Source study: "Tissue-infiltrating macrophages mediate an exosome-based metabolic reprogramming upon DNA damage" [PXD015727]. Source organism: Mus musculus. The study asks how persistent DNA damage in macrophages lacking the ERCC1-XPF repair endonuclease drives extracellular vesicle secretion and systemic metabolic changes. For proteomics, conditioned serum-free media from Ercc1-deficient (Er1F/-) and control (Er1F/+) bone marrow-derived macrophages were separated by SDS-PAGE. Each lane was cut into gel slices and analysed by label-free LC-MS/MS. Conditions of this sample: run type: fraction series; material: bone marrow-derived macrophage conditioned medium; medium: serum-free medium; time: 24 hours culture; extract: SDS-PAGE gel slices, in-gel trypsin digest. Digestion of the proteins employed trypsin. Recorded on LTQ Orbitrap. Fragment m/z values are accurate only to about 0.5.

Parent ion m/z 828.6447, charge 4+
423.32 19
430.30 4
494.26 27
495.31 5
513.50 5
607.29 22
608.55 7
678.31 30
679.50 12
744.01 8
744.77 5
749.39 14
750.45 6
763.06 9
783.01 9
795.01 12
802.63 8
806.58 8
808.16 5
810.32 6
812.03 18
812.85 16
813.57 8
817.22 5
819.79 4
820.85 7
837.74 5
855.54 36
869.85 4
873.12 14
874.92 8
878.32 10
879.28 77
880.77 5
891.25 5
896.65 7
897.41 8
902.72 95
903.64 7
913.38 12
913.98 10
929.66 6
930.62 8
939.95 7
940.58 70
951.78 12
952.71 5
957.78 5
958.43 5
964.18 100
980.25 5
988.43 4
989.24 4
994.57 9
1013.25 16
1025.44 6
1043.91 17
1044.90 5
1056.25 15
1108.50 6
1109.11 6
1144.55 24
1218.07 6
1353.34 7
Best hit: ALFQDVQKPSQDEWGKTQEAM(+15.99)EAALAM(+15.99)EK
Confidence in the match: very strong
Elemental formula: C142H223N37O50S2
Share of listed intensity explained: 59%
Backbone bonds with an ion: 13 of 28
Precursor neutral mass: 3310.550 Da
Fragment ions:
y(3): 423.32
y(4): 494.26
y(4) M+1: 495.31
y(5): 607.29
y(6): 678.31
b(13)^2: 744.01
y(7): 749.39
y(7) M+1: 750.45
y(14)-H2O^2: 783.01
y(21)^3: 795.01
b(22)^3: 855.54
y(8): 878.32
b(24)^3: 902.72
b(16)^2: 929.66
b(8): 930.62
b(25)^3: 940.58
y(25)^3: 951.78
b(26)^3: 964.18
y(9): 1025.44
b(18)^2: 1043.91
b(19)^2: 1108.50
b(20)^2: 1144.55
b(24)^2: 1353.34